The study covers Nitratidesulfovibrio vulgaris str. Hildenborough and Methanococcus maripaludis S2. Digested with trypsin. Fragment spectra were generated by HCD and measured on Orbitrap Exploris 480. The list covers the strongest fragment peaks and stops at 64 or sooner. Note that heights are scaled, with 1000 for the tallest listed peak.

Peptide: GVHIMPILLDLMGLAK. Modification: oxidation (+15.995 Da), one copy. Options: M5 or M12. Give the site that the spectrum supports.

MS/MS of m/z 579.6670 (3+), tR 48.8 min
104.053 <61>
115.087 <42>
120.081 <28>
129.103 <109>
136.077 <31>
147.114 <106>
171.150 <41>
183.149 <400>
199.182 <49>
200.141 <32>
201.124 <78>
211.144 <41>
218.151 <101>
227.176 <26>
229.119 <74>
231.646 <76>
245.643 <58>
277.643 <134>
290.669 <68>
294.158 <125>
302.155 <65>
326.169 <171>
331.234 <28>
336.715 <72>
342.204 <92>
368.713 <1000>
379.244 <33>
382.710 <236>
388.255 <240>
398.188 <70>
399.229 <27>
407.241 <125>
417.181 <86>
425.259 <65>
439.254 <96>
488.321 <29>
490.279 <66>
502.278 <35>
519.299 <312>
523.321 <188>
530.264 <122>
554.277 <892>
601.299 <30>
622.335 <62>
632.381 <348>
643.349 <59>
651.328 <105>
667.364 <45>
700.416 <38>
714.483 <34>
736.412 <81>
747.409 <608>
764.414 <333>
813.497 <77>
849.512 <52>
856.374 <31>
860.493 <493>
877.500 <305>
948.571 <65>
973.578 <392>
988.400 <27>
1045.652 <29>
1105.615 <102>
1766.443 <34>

When tested against b5 at 554.277, y7 at 747.409 and y8 at 860.493, the placement at M5 holds and the placement at M12 does not. The modification lies on M5, hence GVHIM[+15.9949]PILLDLMGLAK.

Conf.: secure, 99%
Ions assigned:
| m/z | ion |
|---|---|
| 147.114 | y1 |
| 218.151 | y2 |
| 331.234 | y3 |
| 388.255 | y4 |
| 519.299 | y5 |
| 632.381 | y6 |
| 747.409 | y7 |
| 860.493 | y8 |
| 973.578 | y9 |
| 294.158 | b3 |
| 407.241 | b4 |
| 554.277 | b5 |
| 277.643 | b5^2+ |
| 651.328 | b6 |
| 326.169 | b6^2+ |
| 764.414 | b7 |
| 382.710 | b7^2+ |
| 877.500 | b8 |
| 439.254 | b8^2+ |
| 1105.615 | b10 |
| 200.141 | y2-18 |
| 201.124 | y2-17 |
| 502.278 | y5-17 |
| 490.279 | b5-64 |
| 700.416 | b7-64 |
| 813.497 | b8-64 |
| 129.103 | a2 |
| 379.244 | a4 |
| 183.149 | int(PI-28) |
| 199.182 | int(IL-28) |
| 211.144 | int(PI) |
| 227.176 | int(IL) |
| 229.119 | int(LD) |
| 302.155 | int(LMG) |
| 342.204 | int(LLD) |
| 398.188 | int(HIM[+15.9949]) |
| 417.181 | int(DLMG) |
| 104.053 | imm. M |